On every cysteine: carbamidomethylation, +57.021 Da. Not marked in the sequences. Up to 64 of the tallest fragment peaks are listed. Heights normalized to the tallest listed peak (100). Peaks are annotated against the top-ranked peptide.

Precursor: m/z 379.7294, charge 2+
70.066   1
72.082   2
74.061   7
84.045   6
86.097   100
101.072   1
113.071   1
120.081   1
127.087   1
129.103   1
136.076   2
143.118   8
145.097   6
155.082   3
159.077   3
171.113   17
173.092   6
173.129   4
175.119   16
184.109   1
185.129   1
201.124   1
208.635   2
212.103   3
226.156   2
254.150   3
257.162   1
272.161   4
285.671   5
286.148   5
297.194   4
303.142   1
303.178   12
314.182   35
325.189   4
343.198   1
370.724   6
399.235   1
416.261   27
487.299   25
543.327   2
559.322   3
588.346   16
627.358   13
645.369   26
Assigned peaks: 86.10 Imm-L/I; 314.18 y6-H2O²⁺; 416.26 y3; 645.37 y6; 487.30 y4; 171.11 b2; 588.35 y5; 175.12 y1; 627.36 y6-H2O; 303.18 y2; 143.12 a2; 74.06 Imm-T; 370.72 prec-H2O²⁺; 145.10 internal TA-CO; 84.05 Imm-Q-NH3; 173.09 internal TA; 285.67 y5-H2O²⁺; 286.15 y2-NH3; 272.16 b3; 325.19 b4-H2O; 254.15 b3-H2O; 155.08 internal TA-H2O; 159.08 internal GT; 343.20 b4; 101.07 Imm-Q; 185.13 internal AI; 399.24 y3-NH3
Best candidate: LGTAIQR (0.99)
Chemical formula: C32H59N11O10; Monoisotopic mass: 757.4446 Da; Precursor mass error: -0.5 ppm; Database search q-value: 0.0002; Species: Frankia alni; Measured neutral mass: 757.444 Da; Residues whose order the peaks leave open: none

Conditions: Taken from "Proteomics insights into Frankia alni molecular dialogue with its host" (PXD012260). The biological source of the sample is Frankia alni ACN14a. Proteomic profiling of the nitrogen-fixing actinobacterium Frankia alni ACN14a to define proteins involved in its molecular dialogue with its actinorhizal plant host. Recorded for this sample: strain: ACN14a. Proteins were digested with trypsin. The instrument used was Q Exactive.